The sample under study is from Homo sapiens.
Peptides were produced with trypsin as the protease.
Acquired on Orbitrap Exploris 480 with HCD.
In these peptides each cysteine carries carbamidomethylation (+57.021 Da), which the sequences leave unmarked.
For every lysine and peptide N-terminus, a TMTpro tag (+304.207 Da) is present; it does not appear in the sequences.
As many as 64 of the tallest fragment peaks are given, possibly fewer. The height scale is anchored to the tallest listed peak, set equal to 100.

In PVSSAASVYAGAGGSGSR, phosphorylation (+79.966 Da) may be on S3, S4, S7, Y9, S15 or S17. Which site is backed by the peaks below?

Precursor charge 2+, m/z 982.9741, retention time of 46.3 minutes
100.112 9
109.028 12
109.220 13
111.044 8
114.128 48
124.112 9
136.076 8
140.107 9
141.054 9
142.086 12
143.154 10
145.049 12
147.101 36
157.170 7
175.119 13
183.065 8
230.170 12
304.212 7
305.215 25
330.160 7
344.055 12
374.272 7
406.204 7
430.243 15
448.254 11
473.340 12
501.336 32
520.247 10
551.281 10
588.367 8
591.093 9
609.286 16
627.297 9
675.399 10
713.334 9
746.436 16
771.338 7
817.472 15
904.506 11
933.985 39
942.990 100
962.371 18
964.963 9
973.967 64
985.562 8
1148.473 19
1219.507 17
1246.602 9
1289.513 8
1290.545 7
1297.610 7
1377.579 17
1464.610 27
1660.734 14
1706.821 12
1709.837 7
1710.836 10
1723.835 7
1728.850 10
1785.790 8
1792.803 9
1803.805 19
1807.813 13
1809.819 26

Checked against b7 at 904.506 and y10 at 962.371: Y9 fits, no fit for S7. Y9, not S4, is consistent with y10 at 962.371, y12 at 1148.473 and y13 at 1219.507. Agreement with y10 at 962.371, y12 at 1148.473 and y13 at 1219.507 is found for Y9 but not for S3. So it is Y9: PVSSAASVY[+79.9663]AGAGGSGSR.

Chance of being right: 99%
Fragment ions: 175.12 y1, 406.20 y4, 520.25 y6, 962.37 y10, 1148.47 y12, 1219.51 y13, 1290.55 y14, 1377.58 y15, 1464.61 y16, 501.34 b2, 588.37 b3, 675.40 b4, 746.44 b5, 817.47 b6, 904.51 b7, 1246.60 b9, 985.56 b8-H2O, 374.27 a1, 473.34 a2, 933.99 prec-H3PO4^2+, 973.97 prec-H2O^2+, 136.08 immonium Y, 305.22 cleaved tag